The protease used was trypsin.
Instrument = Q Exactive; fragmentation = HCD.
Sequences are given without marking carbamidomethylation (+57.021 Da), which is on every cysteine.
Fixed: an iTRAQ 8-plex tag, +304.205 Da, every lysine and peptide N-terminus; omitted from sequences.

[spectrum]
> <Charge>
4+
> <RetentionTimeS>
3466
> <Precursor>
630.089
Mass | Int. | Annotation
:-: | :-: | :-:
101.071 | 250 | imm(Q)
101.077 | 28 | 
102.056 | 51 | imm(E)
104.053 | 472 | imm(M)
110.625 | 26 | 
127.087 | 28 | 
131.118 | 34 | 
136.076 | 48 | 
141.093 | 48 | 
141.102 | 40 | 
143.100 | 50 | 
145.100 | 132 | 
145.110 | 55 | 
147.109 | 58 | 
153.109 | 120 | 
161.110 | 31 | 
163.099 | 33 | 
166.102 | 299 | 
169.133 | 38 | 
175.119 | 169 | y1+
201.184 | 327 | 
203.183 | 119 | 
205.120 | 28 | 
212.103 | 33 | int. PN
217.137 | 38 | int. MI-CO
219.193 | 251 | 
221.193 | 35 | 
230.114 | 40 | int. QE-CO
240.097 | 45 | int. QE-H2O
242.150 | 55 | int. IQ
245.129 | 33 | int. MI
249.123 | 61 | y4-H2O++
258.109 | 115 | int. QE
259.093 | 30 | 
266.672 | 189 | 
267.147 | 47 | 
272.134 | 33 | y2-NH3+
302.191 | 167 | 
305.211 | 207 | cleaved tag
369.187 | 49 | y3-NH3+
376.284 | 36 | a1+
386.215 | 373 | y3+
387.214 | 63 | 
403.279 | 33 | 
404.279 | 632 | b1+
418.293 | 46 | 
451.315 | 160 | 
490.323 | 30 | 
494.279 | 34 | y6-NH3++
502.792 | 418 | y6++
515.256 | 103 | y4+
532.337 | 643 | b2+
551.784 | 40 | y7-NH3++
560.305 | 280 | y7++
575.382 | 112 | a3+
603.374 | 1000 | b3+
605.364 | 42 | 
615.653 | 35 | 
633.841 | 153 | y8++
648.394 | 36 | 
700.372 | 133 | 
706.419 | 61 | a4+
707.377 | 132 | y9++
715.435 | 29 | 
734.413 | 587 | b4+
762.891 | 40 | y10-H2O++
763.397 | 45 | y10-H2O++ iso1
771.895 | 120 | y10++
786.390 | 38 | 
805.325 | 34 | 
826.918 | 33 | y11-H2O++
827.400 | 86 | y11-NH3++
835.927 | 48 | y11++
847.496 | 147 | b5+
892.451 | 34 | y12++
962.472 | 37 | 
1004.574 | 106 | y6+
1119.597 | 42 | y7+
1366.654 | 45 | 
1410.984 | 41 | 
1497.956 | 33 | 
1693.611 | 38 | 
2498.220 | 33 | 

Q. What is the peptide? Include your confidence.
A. VQAMIQEFFN[Deamidated]GKEPNR
Conf.: 99%
Also possible: none

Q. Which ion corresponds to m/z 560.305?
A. The peak at m/z 560.305 is assigned to y7++, which represents the last 7 residues (NGKEPNR), charge 2+.

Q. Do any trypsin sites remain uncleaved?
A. 1 in total, after K12.